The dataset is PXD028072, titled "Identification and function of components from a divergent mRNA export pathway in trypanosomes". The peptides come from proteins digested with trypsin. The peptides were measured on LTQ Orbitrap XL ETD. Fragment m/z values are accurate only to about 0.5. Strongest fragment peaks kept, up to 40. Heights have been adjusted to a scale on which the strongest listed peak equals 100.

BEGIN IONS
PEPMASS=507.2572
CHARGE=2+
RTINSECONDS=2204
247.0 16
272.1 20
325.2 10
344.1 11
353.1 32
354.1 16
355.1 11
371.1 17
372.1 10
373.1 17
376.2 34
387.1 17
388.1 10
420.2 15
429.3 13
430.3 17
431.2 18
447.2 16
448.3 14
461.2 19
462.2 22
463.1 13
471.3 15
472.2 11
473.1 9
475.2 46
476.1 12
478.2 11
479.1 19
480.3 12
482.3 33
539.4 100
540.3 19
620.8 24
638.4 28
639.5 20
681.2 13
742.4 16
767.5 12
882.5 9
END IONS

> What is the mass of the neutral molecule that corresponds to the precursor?
The expression (m/z − 1.00728) × 2 evaluates to 1012.500 Da.

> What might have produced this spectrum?
* MDEVGPIPR (confidence 95%)

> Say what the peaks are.
mz,ion
539.4,y5
475.2,b4
376.2,b3
482.3,y4
638.4,y6
272.1,y2
540.3,y5 13C
247.0,b2
447.2,a4
742.4,b7
476.1,b4 13C
767.5,y7
882.5,y8

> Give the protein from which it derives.
Retrotransposon hot spot (RHS) protein (TCDM_13200, V5A3H4), residues 711 to 719; the same sequence is also encoded elsewhere (other genes: 14).

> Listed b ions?
b2, b3, b4 and b7.

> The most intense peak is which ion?
m/z 539.4 = y5; the last 5 residues (GPIPR), charge 1+.